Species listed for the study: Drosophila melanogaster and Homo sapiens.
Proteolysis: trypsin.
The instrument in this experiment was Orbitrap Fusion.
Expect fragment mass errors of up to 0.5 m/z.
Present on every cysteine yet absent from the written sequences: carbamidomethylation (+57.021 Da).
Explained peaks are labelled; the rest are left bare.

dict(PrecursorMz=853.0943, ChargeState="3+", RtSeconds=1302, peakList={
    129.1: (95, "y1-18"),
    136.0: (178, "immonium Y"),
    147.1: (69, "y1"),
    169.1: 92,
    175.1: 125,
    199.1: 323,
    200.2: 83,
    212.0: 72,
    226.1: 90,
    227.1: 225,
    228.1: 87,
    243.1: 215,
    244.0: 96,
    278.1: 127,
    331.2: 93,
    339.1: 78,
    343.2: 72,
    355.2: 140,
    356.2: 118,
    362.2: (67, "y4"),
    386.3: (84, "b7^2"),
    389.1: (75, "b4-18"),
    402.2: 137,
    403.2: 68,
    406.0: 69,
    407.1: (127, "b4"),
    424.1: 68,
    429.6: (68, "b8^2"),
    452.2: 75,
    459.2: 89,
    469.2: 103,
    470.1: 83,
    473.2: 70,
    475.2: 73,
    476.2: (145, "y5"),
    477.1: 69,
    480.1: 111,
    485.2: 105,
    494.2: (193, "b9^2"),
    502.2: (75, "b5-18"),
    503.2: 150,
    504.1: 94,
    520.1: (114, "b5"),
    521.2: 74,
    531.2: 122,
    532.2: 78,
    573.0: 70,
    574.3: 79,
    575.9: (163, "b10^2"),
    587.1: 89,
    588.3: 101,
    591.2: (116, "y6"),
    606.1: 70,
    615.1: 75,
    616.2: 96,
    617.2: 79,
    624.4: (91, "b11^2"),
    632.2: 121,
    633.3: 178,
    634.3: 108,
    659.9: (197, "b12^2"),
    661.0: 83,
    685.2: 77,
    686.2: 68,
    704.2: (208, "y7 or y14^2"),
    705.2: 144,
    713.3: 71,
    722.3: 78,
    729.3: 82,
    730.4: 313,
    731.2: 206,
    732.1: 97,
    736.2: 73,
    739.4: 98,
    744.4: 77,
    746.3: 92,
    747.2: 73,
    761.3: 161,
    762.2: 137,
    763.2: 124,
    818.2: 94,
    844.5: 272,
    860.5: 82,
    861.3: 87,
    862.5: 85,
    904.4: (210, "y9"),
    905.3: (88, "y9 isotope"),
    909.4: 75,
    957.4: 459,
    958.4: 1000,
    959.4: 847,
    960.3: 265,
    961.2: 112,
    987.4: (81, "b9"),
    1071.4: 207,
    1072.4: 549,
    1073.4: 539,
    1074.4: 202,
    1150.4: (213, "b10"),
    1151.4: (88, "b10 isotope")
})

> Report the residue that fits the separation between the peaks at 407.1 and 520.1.
The observed gap, 113.0, agrees with the residue mass of leucine or isoleucine (L/I), 113.1.

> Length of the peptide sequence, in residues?
It contains 24 residues.

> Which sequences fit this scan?
AVHVLHNSEYPASTFSIIDNGTGK 99%

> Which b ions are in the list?
b4, b5, b7, b8, b9, b10, b11 and b12.

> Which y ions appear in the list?
y1, y4, y5, y6 and y9.

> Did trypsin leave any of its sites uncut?
No missed cleavages.